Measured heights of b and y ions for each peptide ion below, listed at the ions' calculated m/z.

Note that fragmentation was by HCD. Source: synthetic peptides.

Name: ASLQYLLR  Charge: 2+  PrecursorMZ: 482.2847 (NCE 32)
'159.076','123' = b2
'175.119','195' = y1
'272.160','27' = b3
'288.203','145' = y2
'346.708','26' = y5²⁺
'400.219','22' = b4
'401.287','207' = y3
'403.250','19' = y6²⁺
'563.282','7' = b5
'564.350','999' = y4
'692.409','908' = y5
'805.493','322' = y6
'892.525','115' = y7

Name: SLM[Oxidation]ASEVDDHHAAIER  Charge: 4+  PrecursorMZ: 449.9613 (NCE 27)
'175.119','127' = y1
'201.123','267' = b2
'278.484','15' = y7³⁺
'280.164','12' = y5²⁺
'304.162','52' = y2
'316.826','67' = y8³⁺
'348.159','116' = b3
'348.693','193' = y6²⁺
'355.169','53' = y9³⁺
'388.191','104' = y10³⁺
'417.222','505' = y7²⁺
'419.196','87' = b4
'460.216','72' = y12³⁺
'474.736','259' = y8²⁺
'483.895','108' = y13³⁺
'488.283','182' = y4
'506.228','159' = b5
'532.249','999' = y9²⁺
'532.907','231' = y14³⁺
'559.320','343' = y5
'570.602','22' = y15³⁺
'581.784','605' = y10²⁺
'619.759','14' = b11²⁺
'635.271','39' = b6
'646.305','243' = y11²⁺
'689.821','656' = y12²⁺
'696.379','289' = y6
'725.339','209' = y13²⁺
'833.438','30' = y7
'1063.492','19' = y9

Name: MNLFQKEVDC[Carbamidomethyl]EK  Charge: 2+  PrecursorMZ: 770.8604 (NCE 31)
'147.113','190' = y1
'246.091','999' = b2
'276.155','50' = y2
'359.175','528' = b3
'436.186','375' = y3
'454.213','14' = y7²⁺
'506.243','84' = b4
'518.242','37' = y8²⁺
'551.213','264' = y4
'553.271','14' = b9²⁺
'591.777','150' = y9²⁺
'634.302','45' = b5
'648.319','225' = y10²⁺
'650.281','187' = y5
'705.340','191' = y11²⁺
'779.324','349' = y6
'891.439','69' = b7
'907.419','408' = y7
'990.508','53' = b8
'1035.478','231' = y8
'1105.535','95' = b9
'1182.546','365' = y9
'1265.565','12' = b10
'1295.630','98' = y10
'1394.608','26' = b11
'1409.673','24' = y11

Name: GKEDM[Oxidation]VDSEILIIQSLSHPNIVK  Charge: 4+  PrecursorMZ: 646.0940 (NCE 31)
'147.113','197' = y1
'186.124','79' = b2
'246.181','105' = y2
'315.166','22' = b3
'359.265','19' = y3
'396.166','41' = b7²⁺
'397.730','20' = y7²⁺
'412.575','46' = y11³⁺
'439.682','25' = b8²⁺
'450.270','13' = y12³⁺
'454.272','24' = y8²⁺
'497.788','157' = y9²⁺
'504.203','76' = b9²⁺
'560.745','92' = b10²⁺
'561.817','365' = y10²⁺
'570.361','339' = y5
'577.229','97' = b5
'617.287','53' = b11²⁺
'618.359','999' = y11²⁺
'674.901','777' = y12²⁺
'676.297','75' = b6
'707.420','107' = y6
'731.443','748' = y13²⁺
'787.985','161' = y14²⁺
'791.324','107' = b7
'794.452','190' = y7
'852.506','37' = y15²⁺
'907.536','98' = y8
'994.568','261' = y9
'1007.399','491' = b9
'1120.483','297' = b10
'1233.567','122' = b11
'1235.711','52' = y11
'1346.651','22' = b12

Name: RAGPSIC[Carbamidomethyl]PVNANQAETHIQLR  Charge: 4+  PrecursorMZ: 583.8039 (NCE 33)
'175.119','102' = y1
'285.167','42' = b3
'288.203','64' = y2
'291.672','44' = b6²⁺
'333.706','25' = y5²⁺
'371.687','61' = b7²⁺
'384.230','46' = y6²⁺
'416.262','186' = y3
'420.213','19' = b8²⁺
'448.751','10' = y7²⁺
'469.252','521' = b5
'469.747','10' = b9²⁺
'484.270','38' = y8²⁺
'526.769','11' = b10²⁺
'529.346','119' = y4
'530.950','129' = y14³⁺
'548.299','32' = y9²⁺
'562.287','23' = b11²⁺
'582.336','999' = b6
'584.293','223' = y15³⁺
'605.320','143' = y10²⁺
'640.839','146' = y11²⁺
'666.405','129' = y5
'682.338','14' = b19³⁺
'697.860','439' = y12²⁺
'742.366','480' = b7
'747.395','110' = y13²⁺
'767.452','172' = y6
'795.921','514' = y14²⁺
'875.936','36' = y15²⁺
'896.495','166' = y7
'938.488','30' = b9
'967.532','211' = y8
'1095.591','77' = y9
'1209.633','86' = y10
'1280.671','49' = y11
'1394.714','51' = y12

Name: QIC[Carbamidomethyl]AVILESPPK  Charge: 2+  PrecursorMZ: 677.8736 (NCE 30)
'147.113','95' = y1
'242.150','233' = b2
'244.166','246' = y2
'341.218','999' = y3
'402.181','86' = b3
'428.250','521' = y4
'473.218','66' = b4
'557.293','236' = y5
'557.302','236' = y10²⁺
'572.286','47' = b5
'670.377','459' = y6
'685.370','16' = b6
'783.461','765' = y7
'882.529','440' = y8
'953.567','415' = y9
'1113.597','841' = y10
'1208.634','14' = b11
'1226.681','30' = y11

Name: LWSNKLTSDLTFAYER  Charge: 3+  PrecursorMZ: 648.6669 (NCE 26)
'175.119','60' = y1
'300.171','454' = b2
'304.162','52' = y2
'343.169','111' = y5²⁺
'387.203','33' = b3
'393.693','90' = y6²⁺
'450.235','14' = y7²⁺
'467.225','363' = y3
'501.246','15' = b4
'523.269','206' = b9²⁺
'538.262','658' = y4
'579.811','79' = b10²⁺
'629.341','42' = b5
'630.335','139' = b11²⁺
'685.330','999' = y5
'722.378','67' = y12²⁺
'742.425','58' = b6
'779.399','31' = y13²⁺
'786.378','751' = y6
'822.915','769' = y14²⁺
'843.472','59' = b7
'899.462','123' = y7
'915.955','223' = y15²⁺
'930.504','16' = b8
'1014.489','56' = y8
'1045.531','274' = b9
'1101.521','93' = y9
'1158.615','96' = b10
'1202.569','119' = y10
'1259.663','54' = b11
'1315.653','64' = y11

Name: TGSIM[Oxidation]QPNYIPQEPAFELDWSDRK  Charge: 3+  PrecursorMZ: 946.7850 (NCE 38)
'147.113','26' = y1
'159.076','134' = b2
'246.108','270' = b3
'303.214','625' = y2
'346.180','16' = y5²⁺
'359.193','82' = b4
'418.241','44' = y3
'505.273','156' = y4
'506.228','122' = b5
'598.291','109' = y9²⁺
'634.286','192' = b6
'682.336','134' = y11²⁺
'691.352','999' = y5
'731.339','22' = b7
'806.379','221' = y6
'845.382','103' = b8
'859.413','82' = y14²⁺
'919.463','280' = y7
'1008.445','96' = b9
'1048.506','179' = y8
'1121.530','46' = b10
'1195.574','186' = y9
'1218.582','26' = b11
'1266.611','142' = y10
'1346.621','89' = b23²⁺
'1346.641','89' = b12
'1363.664','770' = y11
'1475.683','46' = b13
'1492.707','119' = y12
'1717.818','378' = y14